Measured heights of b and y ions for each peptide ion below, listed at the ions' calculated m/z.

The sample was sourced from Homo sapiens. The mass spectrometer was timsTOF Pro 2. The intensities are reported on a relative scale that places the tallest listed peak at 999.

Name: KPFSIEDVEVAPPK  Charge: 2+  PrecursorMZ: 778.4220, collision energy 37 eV
{341.218, 999} (y3)
{412.255, 940} (y4)
{640.366, 891} (y6)
{739.435, 558} (y7)
{854.462, 519} (y8)
{460.255, 490} (b4)
{1144.589, 470} (b10)
{817.409, 450} (b7)
{916.477, 450} (b8)
{983.504, 450} (y9)
{1330.689, 401} (y12)
{1427.742, 382} (y13)
{1215.626, 343} (b11)
{1183.620, 255} (y11)
{511.324, 245} (y5)
{573.340, 245} (b5)
{1045.520, 225} (b9)
{373.223, 127} (b3)
{1096.589, 127} (y10)
{702.382, 98} (b6)

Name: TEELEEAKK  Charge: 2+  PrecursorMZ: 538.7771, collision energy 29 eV
{846.457, 999} (y7)
{604.330, 679} (y5)
{346.245, 449} (y3)
{360.140, 340} (b3)
{475.287, 332} (y4)
{802.346, 265} (b7)
{975.499, 254} (y8)
{717.414, 246} (y6)
{602.267, 219} (b5)
{473.224, 215} (b4)
{930.441, 199} (b8)
{731.309, 117} (b6)
{275.208, 113} (y2)

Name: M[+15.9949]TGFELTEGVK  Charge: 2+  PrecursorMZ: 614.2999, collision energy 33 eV
{979.509, 999} (y9)
{1080.557, 877} (y10)
{249.090, 755} (b2)
{453.180, 644} (b4)
{303.203, 588} (y3)
{775.420, 555} (y7)
{982.419, 533} (b9)
{533.293, 511} (y5)
{922.488, 488} (y8)
{432.245, 477} (y4)
{695.307, 366} (b6)
{646.377, 266} (y6)

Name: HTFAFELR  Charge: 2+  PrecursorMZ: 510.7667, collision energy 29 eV
{782.420, 999} (y6)
{883.467, 737} (y7)
{635.351, 249} (y5)
{288.203, 153} (y2)
{733.330, 144} (b6)
{564.314, 127} (y4)
{604.288, 103} (b5)
{457.219, 77} (b4)
{239.114, 69} (b2)